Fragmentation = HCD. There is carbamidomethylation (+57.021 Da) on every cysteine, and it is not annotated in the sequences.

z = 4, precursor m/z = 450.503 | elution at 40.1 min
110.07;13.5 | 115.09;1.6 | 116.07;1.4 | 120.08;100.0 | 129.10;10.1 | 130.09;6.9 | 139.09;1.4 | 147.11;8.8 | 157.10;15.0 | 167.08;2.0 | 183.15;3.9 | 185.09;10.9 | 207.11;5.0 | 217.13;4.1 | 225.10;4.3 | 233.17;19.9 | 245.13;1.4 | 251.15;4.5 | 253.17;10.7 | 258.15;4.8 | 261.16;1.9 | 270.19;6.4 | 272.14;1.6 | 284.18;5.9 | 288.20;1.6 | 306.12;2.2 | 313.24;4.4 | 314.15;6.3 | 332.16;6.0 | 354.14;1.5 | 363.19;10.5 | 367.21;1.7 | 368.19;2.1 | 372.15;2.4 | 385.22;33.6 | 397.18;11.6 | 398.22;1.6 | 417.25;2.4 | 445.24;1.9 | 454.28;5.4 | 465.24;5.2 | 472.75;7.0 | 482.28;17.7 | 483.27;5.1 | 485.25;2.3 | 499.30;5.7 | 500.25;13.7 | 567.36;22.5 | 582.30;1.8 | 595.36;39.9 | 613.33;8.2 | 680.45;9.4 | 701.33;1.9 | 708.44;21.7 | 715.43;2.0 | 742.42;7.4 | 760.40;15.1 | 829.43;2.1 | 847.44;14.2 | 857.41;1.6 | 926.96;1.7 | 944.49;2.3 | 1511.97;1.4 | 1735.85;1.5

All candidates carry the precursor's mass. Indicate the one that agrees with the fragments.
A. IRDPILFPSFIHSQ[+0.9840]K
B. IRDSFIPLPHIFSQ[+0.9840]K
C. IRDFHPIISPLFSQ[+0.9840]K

It is A, IRDPILFPSFIHSQ[+0.9840]K.

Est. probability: 0.99
Interpreted peaks:
120.08 imm(F)
595.36 b5+
385.22 b3+
567.36 a5+
708.44 b6+
233.17 int(LF-CO)
760.40 y6+
157.10 int(PS-CO)
847.44 y7+
500.25 y4+
110.07 imm(H)
185.09 int(PS)
253.17 b2-NH3+
363.19 y3+
129.10 y1-H2O+
680.45 a6+
147.11 y1+
613.33 y5+
472.75 y8++
130.09 y1-NH3+
270.19 b2+
314.15 int(FPS-H2O)
332.16 int(FPS)
465.24 b4-NH3+
258.15 y2-H2O+
251.15 int(IH)
225.10 int(HS)
217.13 int(FP-CO)
485.25 int(SFIH)
944.49 y8+
368.19 b3-NH3+
167.08 int(PS-H2O)
261.16 int(LF)
445.24 int(LFPS)
582.30 int(PSFIH)
367.21 b3-H2O+
272.14 int(RD)
398.22 int(FIH)
354.14 int(HSQ[+0.9840])
245.13 int(FP)